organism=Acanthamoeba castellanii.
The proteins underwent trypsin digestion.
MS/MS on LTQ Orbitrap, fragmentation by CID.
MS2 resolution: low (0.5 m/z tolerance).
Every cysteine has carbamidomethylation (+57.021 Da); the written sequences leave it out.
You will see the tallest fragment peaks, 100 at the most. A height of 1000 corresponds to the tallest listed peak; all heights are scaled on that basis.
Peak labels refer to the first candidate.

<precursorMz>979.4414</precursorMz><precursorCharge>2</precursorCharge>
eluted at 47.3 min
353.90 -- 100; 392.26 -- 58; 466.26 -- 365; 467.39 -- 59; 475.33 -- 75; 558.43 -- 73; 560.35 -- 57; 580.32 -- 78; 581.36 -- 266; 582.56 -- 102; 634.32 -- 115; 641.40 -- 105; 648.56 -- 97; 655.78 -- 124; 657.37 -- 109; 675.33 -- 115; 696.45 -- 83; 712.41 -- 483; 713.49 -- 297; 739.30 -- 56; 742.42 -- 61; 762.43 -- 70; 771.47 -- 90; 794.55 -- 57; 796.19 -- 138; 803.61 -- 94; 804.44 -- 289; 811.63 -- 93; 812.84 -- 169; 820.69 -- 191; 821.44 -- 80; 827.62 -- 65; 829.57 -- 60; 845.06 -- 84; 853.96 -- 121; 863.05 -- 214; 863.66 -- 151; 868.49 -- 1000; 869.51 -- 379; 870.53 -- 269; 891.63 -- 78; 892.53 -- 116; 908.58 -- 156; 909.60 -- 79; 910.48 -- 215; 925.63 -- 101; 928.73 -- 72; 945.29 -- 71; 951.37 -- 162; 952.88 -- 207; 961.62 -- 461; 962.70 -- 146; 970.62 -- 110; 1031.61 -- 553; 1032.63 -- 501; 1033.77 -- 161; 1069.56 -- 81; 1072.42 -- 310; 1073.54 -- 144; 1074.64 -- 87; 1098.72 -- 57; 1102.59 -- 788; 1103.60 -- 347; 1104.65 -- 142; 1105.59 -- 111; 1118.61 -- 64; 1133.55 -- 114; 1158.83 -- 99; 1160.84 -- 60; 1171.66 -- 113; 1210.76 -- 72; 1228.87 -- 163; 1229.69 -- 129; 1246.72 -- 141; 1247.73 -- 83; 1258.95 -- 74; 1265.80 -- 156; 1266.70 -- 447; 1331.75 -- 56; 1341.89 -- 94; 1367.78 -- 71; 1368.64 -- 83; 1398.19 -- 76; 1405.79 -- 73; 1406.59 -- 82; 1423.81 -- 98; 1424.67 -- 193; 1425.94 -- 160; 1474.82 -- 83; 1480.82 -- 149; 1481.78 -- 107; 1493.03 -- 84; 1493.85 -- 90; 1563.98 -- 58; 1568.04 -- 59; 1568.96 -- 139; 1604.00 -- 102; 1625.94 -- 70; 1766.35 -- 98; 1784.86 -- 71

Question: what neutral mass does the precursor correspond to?
Result 1956.868 Da; calc: (m/z − 1.00728) × 2.

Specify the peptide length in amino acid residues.
The peptide is 19 residues long.

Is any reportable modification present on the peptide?
Modifications to report: none.

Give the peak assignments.
mz,ion
466.26,y4
467.39,y4 isotope
581.36,y5
582.56,y5 isotope
675.33,b8-H2O
712.41,y6
794.55,y7-NH3
812.84,y16^2+
868.49,y8
869.51,y8 isotope
970.62,parent-H2O^2+
1031.61,y9
1102.59,y10
1103.60,y10 isotope
1246.72,b13
1247.73,b13 isotope
1405.79,y13-H2O
1423.81,y13
1480.82,y14
1481.78,y14 isotope

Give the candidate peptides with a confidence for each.
FSVGSGGTYAYGVMDAGYR - 0.99

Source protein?
Proteasome subunit beta (ACA1_048200, L8GCZ8), residues 187 to 205.